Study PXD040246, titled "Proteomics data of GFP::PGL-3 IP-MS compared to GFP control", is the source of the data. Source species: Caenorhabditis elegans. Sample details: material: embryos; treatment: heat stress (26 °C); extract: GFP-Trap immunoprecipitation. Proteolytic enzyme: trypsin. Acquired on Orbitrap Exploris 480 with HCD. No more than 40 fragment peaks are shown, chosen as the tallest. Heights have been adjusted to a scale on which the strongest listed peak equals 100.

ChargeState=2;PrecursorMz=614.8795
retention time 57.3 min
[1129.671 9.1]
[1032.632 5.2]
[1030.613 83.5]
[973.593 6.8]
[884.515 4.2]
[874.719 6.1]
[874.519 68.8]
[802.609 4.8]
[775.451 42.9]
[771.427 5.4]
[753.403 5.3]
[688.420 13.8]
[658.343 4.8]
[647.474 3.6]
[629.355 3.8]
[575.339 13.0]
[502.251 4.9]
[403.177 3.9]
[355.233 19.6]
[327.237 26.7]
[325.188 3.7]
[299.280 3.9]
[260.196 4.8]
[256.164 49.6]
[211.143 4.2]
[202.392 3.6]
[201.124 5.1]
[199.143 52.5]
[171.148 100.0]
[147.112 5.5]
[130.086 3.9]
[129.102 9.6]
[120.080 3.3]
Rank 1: VVGVVSLSDILK
Reliability: 99%
Runners-up: none
PTMs: none; Elemental formula: C56H101N13O17; Theoretical neutral mass: 1227.7438 Da; Precursor error: +0.5 ppm; Matched intensity: 89%; Bond coverage: 9 of 11; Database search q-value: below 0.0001; Precursor neutral mass: 1227.744 Da; Order not shown by the fragments: S8-I10
Fragment assignments: {"a2": 171.148, "y10": 1030.613, "y8": 874.519, "b2": 199.143, "b3": 256.164, "y7": 775.451, "a4": 327.237, "b4": 355.233, "y6": 688.420, "y5": 575.339, "y1-H2O": 129.102, "y11": 1129.671, "y9": 973.593, "y1": 147.112, "internal SL": 201.124, "y2": 260.196, "internal SLSD": 403.177, "y1-NH3": 130.086}